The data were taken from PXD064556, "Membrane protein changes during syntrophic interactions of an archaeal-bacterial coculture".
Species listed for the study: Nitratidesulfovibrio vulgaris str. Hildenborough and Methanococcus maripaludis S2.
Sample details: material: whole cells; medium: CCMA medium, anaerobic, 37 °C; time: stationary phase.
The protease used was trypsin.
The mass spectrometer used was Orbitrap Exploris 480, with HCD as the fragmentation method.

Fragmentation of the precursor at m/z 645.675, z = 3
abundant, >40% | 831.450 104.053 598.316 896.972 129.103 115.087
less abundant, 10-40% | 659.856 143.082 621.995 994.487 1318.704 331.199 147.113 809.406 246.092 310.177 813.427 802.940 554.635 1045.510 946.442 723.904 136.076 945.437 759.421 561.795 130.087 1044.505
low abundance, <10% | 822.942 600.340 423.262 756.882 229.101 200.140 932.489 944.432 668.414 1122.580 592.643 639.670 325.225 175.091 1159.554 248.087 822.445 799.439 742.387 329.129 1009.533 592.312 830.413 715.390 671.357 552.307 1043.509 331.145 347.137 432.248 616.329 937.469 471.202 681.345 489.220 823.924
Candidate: AAMGSAKPVKGQGAEELYK
Estimated confidence: firm, 99%
Monoisotopic mass: 1933.9931 Da; Explained intensity: 80%; Taxon: Nitratidesulfovibrio vulgaris; Neutral mass: 1934.003 Da; Order not fixed by the main ion series: P8-V9
Fragment ions: 147.113: y1, 310.177: y2, 423.262: y3, 552.307: y4, 681.345: y5, 809.406: y7, 937.469: y8, 994.487: y9, 1122.580: y10, 561.795: y10²⁺, 1318.704: y12, 659.856: y12²⁺, 723.904: y13²⁺, 759.421: y14²⁺, 802.940: y15²⁺, 831.450: y16²⁺, 554.635: y16³⁺, 896.972: y17²⁺, 598.316: y17³⁺, 932.489: y18²⁺, 621.995: y18³⁺, 143.082: b2, 331.145: b4, 489.220: b6, 813.427: b9, 592.312: b13²⁺, 756.882: b16²⁺, 129.103: y1-H2O, 130.087: y1-NH3, 715.390: y13-NH3²⁺, 822.445: y16-H2O²⁺, 822.942: y16-NH3²⁺, 471.202: b6-H2O, 115.087: a2, 639.670: prec-H2O³⁺, 200.140: internal-AK, 325.225: internal-KPV, 347.137: internal-AMGS, 104.053: imm. M, 136.076: imm. Y
Looks chimeric with: MNVDDNPATPSK/2 at m/z 644.80, with 246.092: b2, 331.199: y3, 432.248: y4, 600.340: y6, 944.432: y9, 1043.509: y10